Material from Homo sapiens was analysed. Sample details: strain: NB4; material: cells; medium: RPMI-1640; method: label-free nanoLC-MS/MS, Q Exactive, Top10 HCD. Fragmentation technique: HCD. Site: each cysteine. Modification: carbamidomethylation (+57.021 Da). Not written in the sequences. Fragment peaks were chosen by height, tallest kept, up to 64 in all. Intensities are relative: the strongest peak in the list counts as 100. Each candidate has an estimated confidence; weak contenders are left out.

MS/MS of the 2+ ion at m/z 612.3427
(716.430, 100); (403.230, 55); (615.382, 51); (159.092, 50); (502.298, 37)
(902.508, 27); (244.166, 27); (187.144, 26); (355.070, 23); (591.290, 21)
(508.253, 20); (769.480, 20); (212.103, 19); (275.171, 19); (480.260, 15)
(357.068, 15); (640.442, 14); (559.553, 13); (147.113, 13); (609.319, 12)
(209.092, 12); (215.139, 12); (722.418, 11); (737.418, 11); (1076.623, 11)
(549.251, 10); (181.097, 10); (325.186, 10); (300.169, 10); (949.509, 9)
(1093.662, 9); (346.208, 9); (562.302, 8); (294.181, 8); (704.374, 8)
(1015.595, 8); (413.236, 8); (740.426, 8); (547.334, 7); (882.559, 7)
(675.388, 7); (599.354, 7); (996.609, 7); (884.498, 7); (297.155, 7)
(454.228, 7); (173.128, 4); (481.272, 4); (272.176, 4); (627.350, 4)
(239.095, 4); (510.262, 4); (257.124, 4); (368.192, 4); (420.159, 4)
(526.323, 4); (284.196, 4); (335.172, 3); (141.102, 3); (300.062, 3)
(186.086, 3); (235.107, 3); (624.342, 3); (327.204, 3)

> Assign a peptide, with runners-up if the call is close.
(-17.03)-QPIWTLVGAGAK (confidence 0.99)

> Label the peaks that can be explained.
147.113 y1; 159.092 Imm-W; 181.097 a2; 186.086 internal GAG; 187.144 internal TL-CO; 209.092 b2; 215.139 internal TL; 257.124 internal GAGA; 272.176 internal IW-CO; 275.171 y3; 294.181 a3; 300.169 internal IW; 346.208 y4; 403.230 y5; 480.260 a4; 502.298 y6; 508.253 b4; 591.290 b5-H2O; 615.382 y7; 704.374 b6-H2O; 716.430 y8; 884.498 y9-H2O; 902.508 y9; 949.509 b9; 1015.595 y10

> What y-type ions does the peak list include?
y1, y3, y4, y5, y6, y7, y8, y9 and y10.